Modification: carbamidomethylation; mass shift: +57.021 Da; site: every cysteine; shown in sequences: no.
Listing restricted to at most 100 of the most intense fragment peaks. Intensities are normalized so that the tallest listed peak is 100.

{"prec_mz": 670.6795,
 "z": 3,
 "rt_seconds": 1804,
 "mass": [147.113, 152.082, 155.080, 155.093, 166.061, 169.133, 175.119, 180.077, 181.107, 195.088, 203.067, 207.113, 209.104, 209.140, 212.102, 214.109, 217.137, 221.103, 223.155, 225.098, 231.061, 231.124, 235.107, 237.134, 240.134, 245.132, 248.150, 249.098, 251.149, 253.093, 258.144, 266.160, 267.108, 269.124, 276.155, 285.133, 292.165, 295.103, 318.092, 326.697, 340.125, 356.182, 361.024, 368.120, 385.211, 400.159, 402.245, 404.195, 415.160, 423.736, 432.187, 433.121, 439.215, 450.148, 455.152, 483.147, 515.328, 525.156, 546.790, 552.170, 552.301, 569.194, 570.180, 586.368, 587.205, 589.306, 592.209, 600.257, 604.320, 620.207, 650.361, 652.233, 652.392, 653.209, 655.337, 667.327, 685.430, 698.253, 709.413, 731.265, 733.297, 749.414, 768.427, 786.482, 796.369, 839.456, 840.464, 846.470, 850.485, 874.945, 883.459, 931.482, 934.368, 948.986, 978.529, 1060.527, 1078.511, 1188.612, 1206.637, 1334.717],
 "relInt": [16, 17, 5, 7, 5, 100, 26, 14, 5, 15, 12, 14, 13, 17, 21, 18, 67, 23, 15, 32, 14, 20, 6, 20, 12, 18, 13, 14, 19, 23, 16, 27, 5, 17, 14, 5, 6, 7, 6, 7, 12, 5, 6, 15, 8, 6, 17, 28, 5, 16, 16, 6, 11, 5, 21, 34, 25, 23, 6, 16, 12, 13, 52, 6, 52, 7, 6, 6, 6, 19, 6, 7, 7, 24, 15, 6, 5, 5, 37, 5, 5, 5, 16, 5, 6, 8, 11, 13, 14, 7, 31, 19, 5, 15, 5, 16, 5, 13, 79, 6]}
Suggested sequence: IMGPNYKPGKKEDLYEK
How sure: 90%
Other possibilities: n/a
Calculated monoisotopic mass: 2009.0292 Da
Intensity explained: 24%
Bond coverage: 10 of 16
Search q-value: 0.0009
From protein: Tr-type G domain-containing protein (DPMN_107685, A0A9D4K7C8)
Position in protein: 423-439
Precursor neutral mass: 2009.017 Da
Peak labels:
147.113,y_1
217.137,a_2
245.132,b_2
258.144,y_2-H2O
269.124,GPN internal
276.155,y_2
432.187,GPNY internal
439.215,y_3
552.301,y_4
589.306,y_15³⁺
655.337,PGKKED internal
667.327,y_5
796.369,y_6
874.945,y_15-NH3²⁺
883.459,y_15²⁺
948.986,y_16²⁺
1188.612,y_10-H2O
1206.637,y_10
1334.717,y_11

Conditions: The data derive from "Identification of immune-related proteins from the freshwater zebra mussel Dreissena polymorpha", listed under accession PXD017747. Species of origin: Dreissena polymorpha. The digestion used trypsin. The experiment used Q Exactive HF as its mass spectrometer.